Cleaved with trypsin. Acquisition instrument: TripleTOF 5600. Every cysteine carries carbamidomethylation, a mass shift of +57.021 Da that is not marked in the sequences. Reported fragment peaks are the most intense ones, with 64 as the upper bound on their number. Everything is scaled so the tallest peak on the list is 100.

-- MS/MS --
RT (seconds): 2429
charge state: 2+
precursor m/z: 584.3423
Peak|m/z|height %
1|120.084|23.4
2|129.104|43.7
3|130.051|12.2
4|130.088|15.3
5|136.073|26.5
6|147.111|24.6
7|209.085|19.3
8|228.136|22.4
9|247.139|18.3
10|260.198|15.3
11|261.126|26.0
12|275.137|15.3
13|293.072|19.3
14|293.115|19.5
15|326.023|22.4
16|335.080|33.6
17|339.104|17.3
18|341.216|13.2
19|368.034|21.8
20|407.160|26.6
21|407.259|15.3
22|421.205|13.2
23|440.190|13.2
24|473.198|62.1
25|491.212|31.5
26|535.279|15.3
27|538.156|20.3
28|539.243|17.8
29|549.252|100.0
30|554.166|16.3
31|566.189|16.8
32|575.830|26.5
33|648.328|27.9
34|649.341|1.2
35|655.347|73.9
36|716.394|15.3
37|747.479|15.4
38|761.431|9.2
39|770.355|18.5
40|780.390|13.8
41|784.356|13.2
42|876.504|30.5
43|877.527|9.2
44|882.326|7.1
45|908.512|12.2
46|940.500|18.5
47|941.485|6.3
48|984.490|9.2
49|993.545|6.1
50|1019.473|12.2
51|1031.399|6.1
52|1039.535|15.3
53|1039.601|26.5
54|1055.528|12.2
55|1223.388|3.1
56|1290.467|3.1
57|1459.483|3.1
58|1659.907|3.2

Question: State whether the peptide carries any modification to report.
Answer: No, none to report.

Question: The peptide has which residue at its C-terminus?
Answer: Lysine, symbol K.

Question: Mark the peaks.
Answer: 876.504 y7; 648.328 b5; 136.073 imm(Y); 575.830 prec-NH3²⁺; 1039.601 y8; 147.111 y1; 747.479 y6; 130.088 y1-NH3; 260.198 y2; 275.137 b2-NH3; 407.259 y3; 341.216 int. NII; 421.205 b3; 761.431 b6

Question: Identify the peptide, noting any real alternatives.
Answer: KYENIIFLK, very strong, 99%

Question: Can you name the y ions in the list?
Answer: y1, y2, y3, y6, y7 and y8.

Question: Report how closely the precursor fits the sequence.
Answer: The expected m/z is 584.3422, making the error +0.1 ppm.

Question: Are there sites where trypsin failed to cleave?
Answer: 1 skipped, after K1.

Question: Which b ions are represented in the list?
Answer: b3, b5 and b6.